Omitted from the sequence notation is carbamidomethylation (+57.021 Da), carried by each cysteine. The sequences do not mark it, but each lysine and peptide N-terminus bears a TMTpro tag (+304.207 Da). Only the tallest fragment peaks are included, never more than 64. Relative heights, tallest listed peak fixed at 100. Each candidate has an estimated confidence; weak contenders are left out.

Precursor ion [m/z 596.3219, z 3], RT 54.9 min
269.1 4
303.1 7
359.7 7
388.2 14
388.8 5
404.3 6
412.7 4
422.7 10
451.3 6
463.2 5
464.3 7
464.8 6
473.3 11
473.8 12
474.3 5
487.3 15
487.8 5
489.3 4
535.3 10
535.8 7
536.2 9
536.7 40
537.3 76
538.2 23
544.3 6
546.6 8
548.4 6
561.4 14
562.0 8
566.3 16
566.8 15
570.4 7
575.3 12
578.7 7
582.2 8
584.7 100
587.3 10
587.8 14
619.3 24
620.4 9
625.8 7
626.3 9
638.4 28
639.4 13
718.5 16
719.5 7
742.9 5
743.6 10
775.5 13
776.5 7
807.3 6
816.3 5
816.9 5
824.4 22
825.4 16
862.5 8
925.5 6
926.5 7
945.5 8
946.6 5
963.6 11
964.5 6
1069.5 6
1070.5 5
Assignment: VSGAVGSTWTPHGAR, probability 0.99
Modifications: only the fixed ones
Formula: C72[13C]7H124N22[15N]2O23
Precursor error: -0.4 ppm
Share of listed intensity explained: 61%
Cleavages seen: 10 of 14
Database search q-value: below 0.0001
Protein: FAD dependent oxidoreductase (KY5_3707, A0A291QB92)
Position in protein: 186-200
Neutral mass: 1785.944 Da
Residues the ladder does not order: S2-G3, P11-H12, G13-R15
Interpreted peaks: [(303.1, "y3 +GAR"), (537.3, "y5 +PH"), (269.1, "y5 2+"), (638.4, "y6 +T"), (824.4, "y7 +W"), (412.7, "y7 2+"), (925.5, "y8 +T"), (1069.5, "y10 +GS"), (535.3, "y10 2+"), (584.7, "y11 2+ +V"), (404.3, "b1 +V"), (548.4, "b3 +SG"), (619.3, "b4 +A"), (718.5, "b5 +V"), (775.5, "b6 +G"), (388.2, "b6 2+"), (862.5, "b7 +S"), (963.6, "b8 +T"), (575.3, "b9 2+ +W"), (626.3, "b10 2+ +T"), (742.9, "b12 2+ +PH"), (945.5, "b8-H2O"), (566.3, "b9-H2O 2+"), (473.3, "b8-H2O 2+ or b2-H2O"), (538.2, "y5 isotope"), (639.4, "y6 isotope"), (719.5, "b5 isotope"), (776.5, "b6 isotope"), (946.6, "b8-H2O isotope"), (964.5, "b8 isotope")]

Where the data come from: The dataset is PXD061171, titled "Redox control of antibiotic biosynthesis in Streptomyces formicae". The sample was obtained from Streptomyces formicae. Experimental condition: material: whole-cell biomass; medium: SFM agar; time: 5 days growth. Digestion: trypsin. Fragmentation by CID; spectra measured on Orbitrap Eclipse. Fragments were measured at unit resolution, so match them within 0.5 m/z.